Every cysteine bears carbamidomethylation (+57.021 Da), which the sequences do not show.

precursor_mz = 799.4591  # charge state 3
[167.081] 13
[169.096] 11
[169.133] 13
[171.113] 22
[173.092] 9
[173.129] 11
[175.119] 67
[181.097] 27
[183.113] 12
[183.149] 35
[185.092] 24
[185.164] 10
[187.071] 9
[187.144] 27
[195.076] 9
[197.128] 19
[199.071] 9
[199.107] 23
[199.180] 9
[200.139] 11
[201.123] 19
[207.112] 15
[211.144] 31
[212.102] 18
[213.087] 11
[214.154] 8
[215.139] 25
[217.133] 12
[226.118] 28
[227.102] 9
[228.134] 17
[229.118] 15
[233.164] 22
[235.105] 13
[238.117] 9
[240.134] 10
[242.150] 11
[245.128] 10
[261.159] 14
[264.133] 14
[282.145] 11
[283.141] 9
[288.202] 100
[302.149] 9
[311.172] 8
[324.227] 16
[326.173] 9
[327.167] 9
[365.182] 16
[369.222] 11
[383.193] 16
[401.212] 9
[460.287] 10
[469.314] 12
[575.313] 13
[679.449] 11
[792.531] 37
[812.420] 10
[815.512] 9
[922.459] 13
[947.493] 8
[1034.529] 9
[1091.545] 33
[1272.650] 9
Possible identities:
1) KLNLPILPTTTIGSFPQTADLR: 0.90
Elemental formula: C109H182N28O32; Calculated mass: 2395.3475 Da; Precursor error: +3.3 ppm; Backbone bonds with an ion: 9 of 21; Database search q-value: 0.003; Precursor neutral mass: 2395.355 Da
Fragment annotation:
y1+ 175.12
y2+ 288.20
LPI internal 324.23
PQT internal 327.17
b4+ 469.31
y5+ 575.31
b6+ 679.45
b7+ 792.53
y8+ 947.49
y9+ 1034.53
y10+ 1091.55

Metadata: The digest was prepared with trypsin. Tandem mass spectra were obtained by HCD.